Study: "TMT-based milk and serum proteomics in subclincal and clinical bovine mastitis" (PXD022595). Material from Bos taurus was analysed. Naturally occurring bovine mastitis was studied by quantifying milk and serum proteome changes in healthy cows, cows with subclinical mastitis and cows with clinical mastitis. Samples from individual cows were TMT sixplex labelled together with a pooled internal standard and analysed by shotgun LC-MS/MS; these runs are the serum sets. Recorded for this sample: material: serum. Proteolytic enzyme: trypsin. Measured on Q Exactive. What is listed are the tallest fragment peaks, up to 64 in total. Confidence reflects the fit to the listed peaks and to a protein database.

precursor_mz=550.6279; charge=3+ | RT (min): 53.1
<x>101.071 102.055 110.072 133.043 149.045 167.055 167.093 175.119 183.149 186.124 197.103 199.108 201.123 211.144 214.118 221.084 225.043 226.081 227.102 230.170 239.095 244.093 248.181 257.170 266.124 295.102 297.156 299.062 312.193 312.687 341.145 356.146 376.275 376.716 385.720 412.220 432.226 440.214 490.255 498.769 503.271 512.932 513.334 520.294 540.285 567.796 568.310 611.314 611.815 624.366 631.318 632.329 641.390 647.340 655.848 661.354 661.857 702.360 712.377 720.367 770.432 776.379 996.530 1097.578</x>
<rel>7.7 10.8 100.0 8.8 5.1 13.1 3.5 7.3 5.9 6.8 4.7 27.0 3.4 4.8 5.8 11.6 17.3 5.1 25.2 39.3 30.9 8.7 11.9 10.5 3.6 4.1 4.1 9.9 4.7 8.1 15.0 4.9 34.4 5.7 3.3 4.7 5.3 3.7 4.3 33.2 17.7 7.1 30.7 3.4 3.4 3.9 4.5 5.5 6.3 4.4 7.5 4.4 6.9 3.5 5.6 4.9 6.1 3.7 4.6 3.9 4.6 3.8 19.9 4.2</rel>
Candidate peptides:
1. LPENVTPEEQHK(+229.16) [very strong]
Molecular formula: C69[13C]4H117N18[15N]O24 | Bond coverage: 9 of 11 | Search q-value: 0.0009
Assigned peaks: imm Q 101.071, imm E 102.055, imm H 110.072, a2 183.149, internal NV-CO 186.124, internal TP 199.108, internal VT 201.123, b2 211.144, internal NV 214.118, internal EN-H2O 226.081, internal PE 227.102, whole tag 230.170, internal EN 244.093, y2(2+) 257.170, internal QH 266.124, a3 312.193, y3-NH3(2+) 312.687, internal PEN 341.145, internal PEE 356.146, y1 376.275, y4-H2O(2+) 376.716, y4(2+) 385.720, internal NVTP 412.220, internal PENV 440.214, y6-NH3(2+) 490.255, y6(2+) 498.769, y11(3+) 512.932, y2 513.334, y7-H2O(2+) 540.285, y3-NH3 624.366, y3 641.390, y9-NH3(2+) 647.340, y9(2+) 655.848, y10(2+) 720.367, y4 770.432, y6 996.530, y7 1097.578